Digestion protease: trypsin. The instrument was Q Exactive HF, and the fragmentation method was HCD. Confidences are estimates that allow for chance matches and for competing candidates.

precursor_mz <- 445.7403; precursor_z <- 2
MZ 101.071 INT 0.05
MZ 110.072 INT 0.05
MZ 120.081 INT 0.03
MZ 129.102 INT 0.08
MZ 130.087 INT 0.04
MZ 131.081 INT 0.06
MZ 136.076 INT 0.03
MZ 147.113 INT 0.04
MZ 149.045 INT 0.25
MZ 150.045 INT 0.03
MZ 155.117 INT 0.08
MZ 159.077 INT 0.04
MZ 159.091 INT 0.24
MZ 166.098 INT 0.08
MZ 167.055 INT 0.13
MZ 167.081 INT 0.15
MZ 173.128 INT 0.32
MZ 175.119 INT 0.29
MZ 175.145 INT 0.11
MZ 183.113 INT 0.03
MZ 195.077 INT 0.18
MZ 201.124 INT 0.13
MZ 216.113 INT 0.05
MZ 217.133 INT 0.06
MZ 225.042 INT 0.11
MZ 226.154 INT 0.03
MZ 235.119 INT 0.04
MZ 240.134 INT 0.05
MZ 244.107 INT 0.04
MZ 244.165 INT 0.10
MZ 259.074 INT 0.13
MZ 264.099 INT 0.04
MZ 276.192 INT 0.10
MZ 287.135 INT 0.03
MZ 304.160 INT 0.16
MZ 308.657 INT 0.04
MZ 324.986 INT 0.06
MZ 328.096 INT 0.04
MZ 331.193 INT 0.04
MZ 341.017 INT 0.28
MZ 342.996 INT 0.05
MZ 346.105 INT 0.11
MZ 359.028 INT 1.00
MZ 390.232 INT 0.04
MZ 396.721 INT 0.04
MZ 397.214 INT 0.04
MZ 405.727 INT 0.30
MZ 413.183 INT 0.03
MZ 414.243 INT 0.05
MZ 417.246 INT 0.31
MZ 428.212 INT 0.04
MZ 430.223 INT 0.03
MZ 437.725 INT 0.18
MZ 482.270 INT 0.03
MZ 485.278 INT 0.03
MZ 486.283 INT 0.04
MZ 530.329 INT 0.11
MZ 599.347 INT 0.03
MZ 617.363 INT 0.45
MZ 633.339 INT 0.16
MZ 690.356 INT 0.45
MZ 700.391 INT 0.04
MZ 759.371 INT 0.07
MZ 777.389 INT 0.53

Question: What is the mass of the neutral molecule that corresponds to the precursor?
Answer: From (m/z − 1.00728) × 2 we get 889.466 Da.

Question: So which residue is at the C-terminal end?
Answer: Arginine (R).

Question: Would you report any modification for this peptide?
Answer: Affirmative: carbamidomethylation on C3.

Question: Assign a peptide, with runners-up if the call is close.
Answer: ISC[Carbamidomethyl]LIER (99%)

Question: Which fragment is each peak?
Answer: 173.13 is a2+; 175.12 is y1+; 183.11 is b2-H2O+; 201.12 is b2+; 287.14 is y2-NH3+; 304.16 is y2+; 417.25 is y3+; 530.33 is y4+; 690.36 is y5+; 777.39 is y6+